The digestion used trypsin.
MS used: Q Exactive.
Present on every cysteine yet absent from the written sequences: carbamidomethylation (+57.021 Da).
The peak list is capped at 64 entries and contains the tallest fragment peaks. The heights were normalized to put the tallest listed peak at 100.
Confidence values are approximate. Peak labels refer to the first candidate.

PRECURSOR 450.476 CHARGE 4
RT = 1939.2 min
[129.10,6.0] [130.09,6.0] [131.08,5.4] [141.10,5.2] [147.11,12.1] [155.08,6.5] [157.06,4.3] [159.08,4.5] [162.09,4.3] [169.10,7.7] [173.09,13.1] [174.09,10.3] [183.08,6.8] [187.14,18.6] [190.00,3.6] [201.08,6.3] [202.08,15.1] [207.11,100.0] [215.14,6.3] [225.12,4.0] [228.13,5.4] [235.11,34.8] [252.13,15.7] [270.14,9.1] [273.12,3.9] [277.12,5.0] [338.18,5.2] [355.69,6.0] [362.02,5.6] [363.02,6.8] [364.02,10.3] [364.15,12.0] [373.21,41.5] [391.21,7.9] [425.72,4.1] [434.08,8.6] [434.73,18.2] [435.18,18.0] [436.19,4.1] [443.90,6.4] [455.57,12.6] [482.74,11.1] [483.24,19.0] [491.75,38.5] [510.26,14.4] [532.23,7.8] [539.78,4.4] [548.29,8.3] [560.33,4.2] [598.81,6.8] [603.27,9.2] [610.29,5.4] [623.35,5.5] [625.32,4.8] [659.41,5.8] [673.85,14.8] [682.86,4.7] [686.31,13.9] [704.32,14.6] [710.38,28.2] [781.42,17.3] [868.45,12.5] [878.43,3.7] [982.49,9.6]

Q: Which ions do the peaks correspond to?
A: {"147.11": "y1 +K", "373.21": "y3 +PE", "510.26": "y4 +H", "623.35": "y5 +L", "710.38": "y6 +S", "355.69": "y6^2", "781.42": "y7 +A", "391.21": "y7^2", "868.45": "y8 +S", "434.73": "y8^2", "982.49": "y9 +N", "491.75": "y9^2", "548.29": "y10^2 +I", "598.81": "y11^2 +T", "682.86": "y13^2 +PA", "455.57": "y13^3", "235.11": "b2 +SF", "364.15": "b3 +E", "435.18": "b4 +A", "532.23": "b5 +P", "603.27": "b6 +A", "704.32": "b7 +T", "129.10": "y1-H2O", "130.09": "y1-NH3", "425.72": "y8-H2O^2", "482.74": "y9-H2O^2", "483.24": "y9-NH3^2", "539.78": "y10-NH3^2", "625.32": "y12-H2O^2", "673.85": "y13-H2O^2", "686.31": "b7-H2O", "207.11": "a2", "131.08": "internal SA-CO", "141.10": "internal AP-CO", "155.08": "internal AT-H2O", "159.08": "internal SA", "169.10": "internal AP", "173.09": "internal AT", "174.09": "internal NS-CO", "183.08": "internal EA-H2O", "187.14": "internal TI-CO", "201.08": "internal EA", "202.08": "internal NS", "215.14": "internal TI", "228.13": "internal IN", "252.13": "internal PAT-H2O", "270.14": "internal PAT", "273.12": "internal NSA", "277.12": "internal FE", "338.18": "internal SLH"}

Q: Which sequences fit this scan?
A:
1. SFEAPATINSASLHPEK | 99%

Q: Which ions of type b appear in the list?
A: b2, b3, b4, b5, b6 and b7.